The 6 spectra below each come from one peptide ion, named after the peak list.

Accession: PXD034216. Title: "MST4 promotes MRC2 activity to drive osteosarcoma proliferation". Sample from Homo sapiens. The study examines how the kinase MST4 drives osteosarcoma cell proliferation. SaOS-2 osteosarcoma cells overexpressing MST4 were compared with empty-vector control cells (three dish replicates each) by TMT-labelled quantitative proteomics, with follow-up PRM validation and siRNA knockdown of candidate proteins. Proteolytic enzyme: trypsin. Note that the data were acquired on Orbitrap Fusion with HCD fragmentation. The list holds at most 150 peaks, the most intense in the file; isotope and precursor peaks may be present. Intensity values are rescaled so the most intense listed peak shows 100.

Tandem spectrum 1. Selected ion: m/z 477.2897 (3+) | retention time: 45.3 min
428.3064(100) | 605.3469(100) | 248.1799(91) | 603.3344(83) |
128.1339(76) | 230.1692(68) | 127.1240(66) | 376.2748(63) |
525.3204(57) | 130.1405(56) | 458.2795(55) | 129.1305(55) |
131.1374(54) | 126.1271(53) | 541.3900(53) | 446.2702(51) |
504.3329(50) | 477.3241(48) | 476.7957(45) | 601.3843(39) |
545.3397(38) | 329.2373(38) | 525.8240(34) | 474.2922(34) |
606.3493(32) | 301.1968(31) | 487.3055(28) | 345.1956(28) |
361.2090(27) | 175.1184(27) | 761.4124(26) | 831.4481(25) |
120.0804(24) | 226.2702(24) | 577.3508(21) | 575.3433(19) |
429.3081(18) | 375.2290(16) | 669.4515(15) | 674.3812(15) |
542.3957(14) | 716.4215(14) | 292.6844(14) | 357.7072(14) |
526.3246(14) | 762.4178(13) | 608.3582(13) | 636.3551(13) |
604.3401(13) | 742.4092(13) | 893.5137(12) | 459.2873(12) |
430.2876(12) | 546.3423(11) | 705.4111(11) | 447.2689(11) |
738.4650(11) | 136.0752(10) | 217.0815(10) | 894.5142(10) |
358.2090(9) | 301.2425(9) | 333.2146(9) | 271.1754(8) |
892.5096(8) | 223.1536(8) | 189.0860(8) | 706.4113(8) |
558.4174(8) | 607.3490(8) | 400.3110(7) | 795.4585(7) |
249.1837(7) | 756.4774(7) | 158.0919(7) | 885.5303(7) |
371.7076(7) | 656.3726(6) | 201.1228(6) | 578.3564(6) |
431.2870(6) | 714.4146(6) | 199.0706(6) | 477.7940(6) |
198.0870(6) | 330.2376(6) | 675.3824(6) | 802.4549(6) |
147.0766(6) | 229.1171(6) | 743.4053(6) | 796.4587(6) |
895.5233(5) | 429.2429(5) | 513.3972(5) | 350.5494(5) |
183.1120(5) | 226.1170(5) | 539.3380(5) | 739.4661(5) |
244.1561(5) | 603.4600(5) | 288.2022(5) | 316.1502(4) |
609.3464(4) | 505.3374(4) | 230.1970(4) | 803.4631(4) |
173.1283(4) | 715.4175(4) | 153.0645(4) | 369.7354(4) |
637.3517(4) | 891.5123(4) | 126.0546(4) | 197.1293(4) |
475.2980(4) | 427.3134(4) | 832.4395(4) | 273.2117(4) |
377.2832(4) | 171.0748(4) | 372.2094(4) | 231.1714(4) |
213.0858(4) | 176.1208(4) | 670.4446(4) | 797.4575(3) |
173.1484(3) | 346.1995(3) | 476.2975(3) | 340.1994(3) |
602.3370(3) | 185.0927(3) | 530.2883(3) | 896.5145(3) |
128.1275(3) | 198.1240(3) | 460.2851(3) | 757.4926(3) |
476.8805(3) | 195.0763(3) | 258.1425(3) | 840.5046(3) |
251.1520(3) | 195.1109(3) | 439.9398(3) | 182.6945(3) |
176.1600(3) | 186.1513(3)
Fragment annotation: 175.1184 (y1 +R) | 288.2022 (y2 +L) | 446.2702 (y4 +AS) | 545.3397 (y5 +V) | 674.3812 (y6 +E) | 761.4124 (y7 +S) | 329.2373 (b1 +(tmt)-V) | 428.3064 (b2 +V) | 541.3900 (b3 +L) | 669.4515 (b4 +Q) | 756.4774 (b5 +S) | 885.5303 (b6 +E) | 158.0919 (y1-NH3) | 271.1754 (y2-NH3) | 429.2429 (y4-NH3) | 656.3726 (y6-H2O) | 738.4650 (b5-H2O) | 301.2425 (a1) | 400.3110 (a2) | 513.3972 (a3) | 258.1425 (internal VAS) | 316.1502 (internal SEV) | 230.1692 (whole tag) | 126.1271 (reporter ion) | 127.1240 (reporter ion) | 128.1275 (reporter ion) | 128.1339 (reporter ion) | 129.1305 (reporter ion) | 130.1405 (reporter ion) | 131.1374 (reporter ion) | 176.1208 (y1 iso1) | 231.1714 (whole tag iso1) | 330.2376 (b1 iso1) | 429.3081 (b2 iso1) | 542.3957 (b3 iso1) | 546.3423 (y5 iso1) | 675.3824 (y6 iso1) | 739.4661 (b5-H2O iso1) | 762.4178 (y7 iso1)
First choice: (tmt)-VVLQSEVASLR
Confidence: 0.99
Bond coverage: 9 of 10 | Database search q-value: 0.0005

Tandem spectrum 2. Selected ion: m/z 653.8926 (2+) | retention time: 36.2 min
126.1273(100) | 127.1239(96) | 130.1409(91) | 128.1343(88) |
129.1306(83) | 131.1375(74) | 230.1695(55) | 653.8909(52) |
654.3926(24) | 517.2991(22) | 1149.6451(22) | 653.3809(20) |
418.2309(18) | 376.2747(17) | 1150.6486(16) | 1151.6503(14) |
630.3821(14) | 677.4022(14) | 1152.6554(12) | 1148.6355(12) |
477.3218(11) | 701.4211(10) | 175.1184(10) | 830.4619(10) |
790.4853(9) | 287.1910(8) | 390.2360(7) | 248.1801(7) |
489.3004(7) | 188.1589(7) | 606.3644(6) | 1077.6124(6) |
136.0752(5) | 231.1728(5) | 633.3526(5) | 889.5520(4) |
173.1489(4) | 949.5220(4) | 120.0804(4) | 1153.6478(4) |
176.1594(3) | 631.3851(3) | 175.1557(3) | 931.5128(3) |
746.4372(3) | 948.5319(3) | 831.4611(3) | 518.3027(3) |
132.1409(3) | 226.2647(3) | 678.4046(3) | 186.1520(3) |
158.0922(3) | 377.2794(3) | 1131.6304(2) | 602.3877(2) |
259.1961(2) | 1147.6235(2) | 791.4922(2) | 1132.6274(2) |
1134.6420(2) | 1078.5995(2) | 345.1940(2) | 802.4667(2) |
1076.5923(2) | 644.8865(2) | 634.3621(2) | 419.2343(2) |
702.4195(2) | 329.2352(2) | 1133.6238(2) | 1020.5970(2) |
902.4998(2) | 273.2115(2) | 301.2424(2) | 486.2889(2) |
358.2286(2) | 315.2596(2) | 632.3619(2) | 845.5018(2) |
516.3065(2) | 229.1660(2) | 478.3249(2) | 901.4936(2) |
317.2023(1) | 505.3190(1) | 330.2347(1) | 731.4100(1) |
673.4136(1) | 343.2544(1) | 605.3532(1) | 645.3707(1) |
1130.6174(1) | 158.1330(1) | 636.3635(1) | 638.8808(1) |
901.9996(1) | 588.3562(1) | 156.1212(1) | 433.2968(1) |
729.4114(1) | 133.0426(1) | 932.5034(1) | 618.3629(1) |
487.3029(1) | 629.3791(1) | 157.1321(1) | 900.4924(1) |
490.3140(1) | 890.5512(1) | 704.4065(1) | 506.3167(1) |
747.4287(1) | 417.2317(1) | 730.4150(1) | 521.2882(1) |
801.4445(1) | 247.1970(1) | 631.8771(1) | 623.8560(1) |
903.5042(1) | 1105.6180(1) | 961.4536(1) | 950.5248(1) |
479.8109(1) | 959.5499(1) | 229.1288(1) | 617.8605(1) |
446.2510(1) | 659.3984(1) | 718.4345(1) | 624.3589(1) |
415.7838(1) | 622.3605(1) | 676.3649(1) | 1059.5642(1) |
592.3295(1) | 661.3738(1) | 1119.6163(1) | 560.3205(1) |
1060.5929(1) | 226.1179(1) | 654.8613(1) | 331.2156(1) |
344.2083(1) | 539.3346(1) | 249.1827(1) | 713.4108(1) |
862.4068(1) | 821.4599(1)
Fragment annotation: 376.2747 (y1 +K(tmt)) | 477.3218 (y2 +T) | 606.3644 (y3 +E) | 677.4022 (y4 +A) | 790.4853 (y5 +I) | 889.5520 (y6 +V) | 1020.5970 (y7 +M) | 287.1910 (b1 +(tmt)-G) | 418.2309 (b2 +M) | 517.2991 (b3 +V) | 630.3821 (b4 +I) | 701.4211 (b5 +A) | 830.4619 (b6 +E) | 931.5128 (b7 +T) | 588.3562 (y3-H2O) | 259.1961 (a1) | 390.2360 (a2) | 489.3004 (a3) | 602.3877 (a4) | 802.4667 (a6) | 644.8865 (p-H2O++) | 653.8909 (p++) | 230.1695 (whole tag) | 126.1273 (reporter ion) | 127.1239 (reporter ion) | 128.1343 (reporter ion) | 129.1306 (reporter ion) | 130.1409 (reporter ion) | 131.1375 (reporter ion) | 132.1409 (reporter ion iso1) | 231.1728 (whole tag iso1) | 377.2794 (y1 iso1) | 419.2343 (b2 iso1) | 478.3249 (y2 iso1) | 518.3027 (b3 iso1) | 631.3851 (b4 iso1) | 654.3926 (p++ iso1) | 678.4046 (y4 iso1) | 702.4195 (b5 iso1) | 791.4922 (y5 iso1) | 831.4611 (b6 iso1) | 890.5512 (y6 iso1)
First choice: (tmt)-GMVIAETK(tmt)
Confidence: 0.99
Bond coverage: 7 of 7 | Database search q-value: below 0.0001

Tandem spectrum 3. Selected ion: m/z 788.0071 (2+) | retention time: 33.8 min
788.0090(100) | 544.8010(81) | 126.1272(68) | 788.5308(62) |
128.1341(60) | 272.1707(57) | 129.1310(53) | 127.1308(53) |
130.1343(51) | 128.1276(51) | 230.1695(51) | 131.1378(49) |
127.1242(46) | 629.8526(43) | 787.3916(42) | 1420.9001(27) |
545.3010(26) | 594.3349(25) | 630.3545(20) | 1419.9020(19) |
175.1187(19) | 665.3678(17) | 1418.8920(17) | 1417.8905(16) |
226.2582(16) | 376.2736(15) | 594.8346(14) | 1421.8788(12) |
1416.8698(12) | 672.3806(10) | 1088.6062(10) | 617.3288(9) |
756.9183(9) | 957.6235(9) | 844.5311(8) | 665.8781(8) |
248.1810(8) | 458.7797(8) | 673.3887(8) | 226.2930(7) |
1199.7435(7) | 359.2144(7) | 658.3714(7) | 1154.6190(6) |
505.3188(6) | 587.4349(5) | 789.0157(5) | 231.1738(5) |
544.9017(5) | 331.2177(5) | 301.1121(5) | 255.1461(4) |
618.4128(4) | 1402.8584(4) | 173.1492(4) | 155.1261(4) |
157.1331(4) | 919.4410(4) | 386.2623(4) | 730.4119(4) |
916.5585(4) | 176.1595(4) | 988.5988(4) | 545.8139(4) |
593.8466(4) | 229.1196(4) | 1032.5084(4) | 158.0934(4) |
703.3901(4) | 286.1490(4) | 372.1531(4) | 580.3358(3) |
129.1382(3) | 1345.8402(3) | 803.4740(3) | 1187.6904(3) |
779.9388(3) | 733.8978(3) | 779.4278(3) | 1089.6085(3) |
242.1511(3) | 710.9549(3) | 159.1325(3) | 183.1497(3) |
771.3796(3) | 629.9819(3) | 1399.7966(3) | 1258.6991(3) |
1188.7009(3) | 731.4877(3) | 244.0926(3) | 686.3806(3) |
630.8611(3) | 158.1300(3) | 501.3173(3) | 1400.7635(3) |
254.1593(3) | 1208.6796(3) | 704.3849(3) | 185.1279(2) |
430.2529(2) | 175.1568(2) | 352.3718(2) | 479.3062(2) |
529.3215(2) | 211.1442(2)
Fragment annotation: 376.2736 (y1 +K(tmt)) | 505.3188 (y2 +E) | 618.4128 (y3 +L) | 731.4877 (y4 +I) | 988.5988 (y6 +QE) | 587.4349 (b1 +(tmt)-K(tmt)) | 844.5311 (b3 +QE) | 957.6235 (b4 +I) | 479.3062 (b4++) | 1199.7435 (b6 +LE) | 788.0090 (p++) | 230.1695 (whole tag) | 126.1272 (reporter ion) | 127.1242 (reporter ion) | 127.1308 (reporter ion) | 128.1276 (reporter ion) | 128.1341 (reporter ion) | 129.1310 (reporter ion) | 129.1382 (reporter ion) | 130.1343 (reporter ion) | 131.1378 (reporter ion) | 231.1738 (whole tag iso1)
First choice: (tmt)-K(tmt)QEILEK(tmt)
Confidence: 0.90
Bond coverage: 5 of 6 | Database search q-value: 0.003

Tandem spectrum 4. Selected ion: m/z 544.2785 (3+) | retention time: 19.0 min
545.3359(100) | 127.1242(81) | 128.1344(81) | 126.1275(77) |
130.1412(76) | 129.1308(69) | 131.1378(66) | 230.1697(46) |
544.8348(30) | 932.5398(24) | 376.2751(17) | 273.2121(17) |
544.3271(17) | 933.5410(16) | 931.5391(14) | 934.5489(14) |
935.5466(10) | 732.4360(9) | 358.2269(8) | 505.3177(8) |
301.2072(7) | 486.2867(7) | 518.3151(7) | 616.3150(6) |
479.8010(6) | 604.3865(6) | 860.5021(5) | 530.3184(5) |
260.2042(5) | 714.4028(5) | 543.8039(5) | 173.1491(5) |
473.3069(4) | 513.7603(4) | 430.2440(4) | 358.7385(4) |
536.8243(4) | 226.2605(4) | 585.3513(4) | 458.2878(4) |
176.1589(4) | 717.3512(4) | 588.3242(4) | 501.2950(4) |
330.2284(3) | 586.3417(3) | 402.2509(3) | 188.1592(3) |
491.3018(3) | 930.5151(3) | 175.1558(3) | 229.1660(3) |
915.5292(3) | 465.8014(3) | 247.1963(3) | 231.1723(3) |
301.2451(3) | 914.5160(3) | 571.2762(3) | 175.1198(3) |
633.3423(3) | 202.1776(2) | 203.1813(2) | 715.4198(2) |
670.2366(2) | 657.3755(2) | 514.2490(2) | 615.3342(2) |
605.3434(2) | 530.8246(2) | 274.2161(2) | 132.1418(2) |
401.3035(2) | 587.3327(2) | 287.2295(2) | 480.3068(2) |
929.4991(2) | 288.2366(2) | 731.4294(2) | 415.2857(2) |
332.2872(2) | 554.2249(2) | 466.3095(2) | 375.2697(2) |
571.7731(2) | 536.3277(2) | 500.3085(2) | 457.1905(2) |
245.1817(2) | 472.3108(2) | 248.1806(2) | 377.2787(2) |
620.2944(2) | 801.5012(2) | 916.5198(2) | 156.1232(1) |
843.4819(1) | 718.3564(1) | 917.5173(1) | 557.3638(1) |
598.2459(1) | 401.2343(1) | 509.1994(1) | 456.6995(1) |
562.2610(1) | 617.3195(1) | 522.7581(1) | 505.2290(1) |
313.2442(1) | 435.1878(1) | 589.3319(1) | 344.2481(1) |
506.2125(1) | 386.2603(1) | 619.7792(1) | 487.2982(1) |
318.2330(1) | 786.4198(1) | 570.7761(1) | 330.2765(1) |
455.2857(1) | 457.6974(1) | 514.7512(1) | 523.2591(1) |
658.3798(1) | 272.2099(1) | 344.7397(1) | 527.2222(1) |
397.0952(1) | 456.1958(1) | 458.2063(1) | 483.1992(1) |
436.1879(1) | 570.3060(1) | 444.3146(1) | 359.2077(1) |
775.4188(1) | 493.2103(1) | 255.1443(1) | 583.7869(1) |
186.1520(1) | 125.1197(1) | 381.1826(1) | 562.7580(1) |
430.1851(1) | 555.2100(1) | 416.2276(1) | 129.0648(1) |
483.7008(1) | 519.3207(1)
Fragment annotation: 175.1198 (y1 +R) | 620.2944 (y6) | 717.3512 (y7 +P) | 359.2077 (b1 +(tmt)-E) | 458.2878 (b2 +V) | 586.3417 (b3 +Q) | 657.3755 (b4 +A) | 786.4198 (b5 +E) | 255.1443 (y2-NH3) | 514.2490 (y10-H2O++) | 230.1697 (whole tag) | 126.1275 (reporter ion) | 127.1242 (reporter ion) | 128.1344 (reporter ion) | 129.1308 (reporter ion) | 130.1412 (reporter ion) | 131.1378 (reporter ion) | 132.1418 (reporter ion iso1) | 231.1723 (whole tag iso1) | 514.7512 (y10-H2O++ iso1) | 658.3798 (b4 iso1) | 718.3564 (y7 iso1)
First choice: (tmt)-EVQAEQPSSSSPR
Confidence: 0.90
Bond coverage: 8 of 12 | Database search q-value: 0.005

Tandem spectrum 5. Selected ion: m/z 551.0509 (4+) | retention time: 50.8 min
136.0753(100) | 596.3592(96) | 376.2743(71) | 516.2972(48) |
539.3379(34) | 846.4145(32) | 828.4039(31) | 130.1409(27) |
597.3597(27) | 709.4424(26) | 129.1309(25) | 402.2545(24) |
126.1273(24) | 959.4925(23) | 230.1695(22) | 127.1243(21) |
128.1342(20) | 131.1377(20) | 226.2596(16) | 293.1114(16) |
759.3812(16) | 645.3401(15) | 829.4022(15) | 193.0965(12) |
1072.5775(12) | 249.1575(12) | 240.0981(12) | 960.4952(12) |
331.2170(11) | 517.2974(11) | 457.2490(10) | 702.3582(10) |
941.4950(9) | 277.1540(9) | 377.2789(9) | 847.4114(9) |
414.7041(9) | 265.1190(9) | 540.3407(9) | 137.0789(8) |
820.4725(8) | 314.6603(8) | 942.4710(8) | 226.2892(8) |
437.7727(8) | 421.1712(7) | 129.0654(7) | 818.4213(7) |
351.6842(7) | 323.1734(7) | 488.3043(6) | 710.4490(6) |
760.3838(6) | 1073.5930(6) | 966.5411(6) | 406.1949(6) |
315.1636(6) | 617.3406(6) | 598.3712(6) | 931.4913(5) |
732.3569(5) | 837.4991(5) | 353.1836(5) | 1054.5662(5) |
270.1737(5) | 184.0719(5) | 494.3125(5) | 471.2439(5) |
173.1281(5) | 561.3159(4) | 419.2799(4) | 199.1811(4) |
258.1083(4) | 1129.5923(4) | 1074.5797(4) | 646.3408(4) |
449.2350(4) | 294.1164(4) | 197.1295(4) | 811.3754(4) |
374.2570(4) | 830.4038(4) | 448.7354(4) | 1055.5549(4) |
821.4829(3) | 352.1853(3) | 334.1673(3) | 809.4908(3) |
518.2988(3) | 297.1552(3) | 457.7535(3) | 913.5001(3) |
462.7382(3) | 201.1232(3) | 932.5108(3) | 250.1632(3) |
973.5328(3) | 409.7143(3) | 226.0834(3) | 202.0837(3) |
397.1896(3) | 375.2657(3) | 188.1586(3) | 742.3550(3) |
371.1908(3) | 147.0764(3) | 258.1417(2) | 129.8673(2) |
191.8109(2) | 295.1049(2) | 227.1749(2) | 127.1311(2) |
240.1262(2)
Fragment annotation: 376.2743 (y1 +K(tmt)) | 539.3379 (y2 +Y) | 270.1737 (y2++) | 596.3592 (y3 +G) | 709.4424 (y4 +L) | 837.4991 (y5 +Q) | 966.5411 (y6 +E) | 331.2170 (b1 +(tmt)-T) | 402.2545 (b2 +A) | 516.2972 (b3 +N) | 645.3401 (b4 +E) | 702.3582 (b5 +G) | 759.3812 (b6 +G) | 846.4145 (b7 +S) | 959.4925 (b8 +L) | 1072.5775 (b9 +L) | 820.4725 (y5-NH3) | 742.3550 (b6-NH3) | 828.4039 (b7-H2O) | 941.4950 (b8-H2O) | 942.4710 (b8-NH3) | 1054.5662 (b9-H2O) | 1055.5549 (b9-NH3) | 374.2570 (a2) | 488.3043 (a3) | 617.3406 (a4) | 818.4213 (a7) | 173.1281 (internal SL-CO) | 184.0719 (internal GGS-H2O) | 199.1811 (internal LL-CO) | 201.1232 (internal SL) | 202.0837 (internal GGS) | 227.1749 (internal LL) | 240.0981 (internal EQ-H2O) | 249.1575 (internal LY-CO) | 258.1083 (internal EQ) | 258.1417 (internal GSL) | 265.1190 (internal YE-CO) | 277.1540 (internal LY) | 293.1114 (internal YE) | 315.1636 (internal GGSL) | 353.1836 (internal EQL-H2O) | 371.1908 (internal EQL) | 406.1949 (internal LYE) | 421.1712 (internal YEQ) | 136.0753 (imm Y) | 230.1695 (whole tag) | 126.1273 (reporter ion) | 127.1243 (reporter ion) | 127.1311 (reporter ion) | 128.1342 (reporter ion) | 129.1309 (reporter ion) | 130.1409 (reporter ion) | 131.1377 (reporter ion) | 137.0789 (imm Y iso1) | 250.1632 (internal LY-CO iso1) | 294.1164 (internal YE iso1) | 377.2789 (y1 iso1) | 517.2974 (b3 iso1) | 518.2988 (b3 iso2) | 540.3407 (y2 iso1) | 597.3597 (y3 iso1) | 646.3408 (b4 iso1) | 710.4490 (y4 iso1) | 760.3838 (b6 iso1) | 821.4829 (y5-NH3 iso1) | 829.4022 (b7-H2O iso1) | 830.4038 (b7-H2O iso2) | 847.4114 (b7 iso1) | 960.4952 (b8 iso1)
First choice: (tmt)-TANEGGSLLYEQLGYK(tmt)
Confidence: 0.99
Bond coverage: 15 of 15 | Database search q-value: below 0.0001

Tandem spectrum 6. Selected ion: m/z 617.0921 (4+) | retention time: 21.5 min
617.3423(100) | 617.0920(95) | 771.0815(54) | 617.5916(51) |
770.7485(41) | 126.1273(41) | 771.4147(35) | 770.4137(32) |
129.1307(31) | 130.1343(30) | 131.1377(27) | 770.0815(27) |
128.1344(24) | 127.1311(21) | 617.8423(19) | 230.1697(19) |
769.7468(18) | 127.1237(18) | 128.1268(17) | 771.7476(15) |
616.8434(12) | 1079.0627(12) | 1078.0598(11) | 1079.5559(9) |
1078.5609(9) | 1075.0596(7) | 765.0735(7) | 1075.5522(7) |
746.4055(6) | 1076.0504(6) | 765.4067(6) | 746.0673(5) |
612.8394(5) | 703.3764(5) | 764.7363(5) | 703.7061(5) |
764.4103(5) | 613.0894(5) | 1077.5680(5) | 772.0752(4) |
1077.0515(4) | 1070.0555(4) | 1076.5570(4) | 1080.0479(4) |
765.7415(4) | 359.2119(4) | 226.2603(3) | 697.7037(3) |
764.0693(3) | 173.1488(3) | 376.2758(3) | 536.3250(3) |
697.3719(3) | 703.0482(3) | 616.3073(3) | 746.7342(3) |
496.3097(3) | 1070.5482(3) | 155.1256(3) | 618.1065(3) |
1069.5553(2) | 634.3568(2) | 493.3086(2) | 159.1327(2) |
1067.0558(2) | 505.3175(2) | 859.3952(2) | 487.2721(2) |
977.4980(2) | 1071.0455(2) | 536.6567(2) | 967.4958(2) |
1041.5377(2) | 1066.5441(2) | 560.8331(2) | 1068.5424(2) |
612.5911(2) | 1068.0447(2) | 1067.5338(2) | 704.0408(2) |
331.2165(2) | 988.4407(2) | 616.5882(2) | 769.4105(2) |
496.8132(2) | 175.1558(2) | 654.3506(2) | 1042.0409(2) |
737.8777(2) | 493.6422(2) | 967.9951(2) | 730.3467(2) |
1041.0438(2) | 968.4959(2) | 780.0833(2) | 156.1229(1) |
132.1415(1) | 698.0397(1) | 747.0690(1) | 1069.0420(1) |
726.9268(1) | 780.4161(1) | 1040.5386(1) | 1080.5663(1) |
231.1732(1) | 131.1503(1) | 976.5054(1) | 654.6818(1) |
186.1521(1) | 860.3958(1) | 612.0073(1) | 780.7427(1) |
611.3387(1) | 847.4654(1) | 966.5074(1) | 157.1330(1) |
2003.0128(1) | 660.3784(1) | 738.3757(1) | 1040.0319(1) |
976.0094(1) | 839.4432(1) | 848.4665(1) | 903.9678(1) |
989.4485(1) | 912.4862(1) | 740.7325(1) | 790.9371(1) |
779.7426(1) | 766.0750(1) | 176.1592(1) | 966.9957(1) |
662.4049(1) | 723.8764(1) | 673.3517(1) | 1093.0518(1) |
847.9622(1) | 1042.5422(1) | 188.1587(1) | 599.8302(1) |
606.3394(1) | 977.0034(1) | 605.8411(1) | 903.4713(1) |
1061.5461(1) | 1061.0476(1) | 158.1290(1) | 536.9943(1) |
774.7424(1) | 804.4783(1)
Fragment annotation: 376.2758 (y1 +K(tmt)) | 505.3175 (y2 +E) | 634.3568 (y3 +E) | 496.3097 (y4++ +K(tmt)) | 331.2165 (y4+++) | 560.8331 (y5++ +E) | 493.3086 (y6+++ +K(tmt)) | 536.3250 (y7+++ +E) | 660.3784 (y10+++ +ENE) | 703.0482 (y11+++ +Q) | 359.2119 (b1 +(tmt)-E) | 487.2721 (b2 +Q) | 730.3467 (b4 +EN) | 859.3952 (b5 +E) | 988.4407 (b6 +E) | 673.3517 (b7++ +K(tmt)) | 737.8777 (b8++ +E) | 611.3387 (b9+++ +K(tmt)) | 654.3506 (b10+++ +E) | 697.3719 (b11+++ +E) | 612.5911 (p-H2O++++) | 612.8394 (p-NH3++++) | 617.0920 (p++++) | 230.1697 (whole tag) | 126.1273 (reporter ion) | 127.1237 (reporter ion) | 127.1311 (reporter ion) | 128.1268 (reporter ion) | 128.1344 (reporter ion) | 129.1307 (reporter ion) | 130.1343 (reporter ion) | 131.1377 (reporter ion) | 131.1503 (reporter ion) | 132.1415 (reporter ion iso1) | 231.1732 (whole tag iso1) | 493.6422 (y6+++ iso1) | 496.8132 (y4++ iso1) | 536.6567 (y7+++ iso1) | 536.9943 (y7+++ iso2) | 613.0894 (p-NH3++++ iso1) | 617.3423 (p++++ iso1) | 617.5916 (p++++ iso2) | 617.8423 (p++++ iso3) | 654.6818 (b10+++ iso1) | 697.7037 (b11+++ iso1) | 698.0397 (b11+++ iso2) | 703.3764 (y11+++ iso1) | 703.7061 (y11+++ iso2) | 704.0408 (y11+++ iso3) | 738.3757 (b8++ iso1) | 860.3958 (b5 iso1) | 989.4485 (b6 iso1)
First choice: (tmt)-EQENEEK(tmt)EK(tmt)EEK(tmt)
Confidence: 0.99
Bond coverage: 10 of 11 | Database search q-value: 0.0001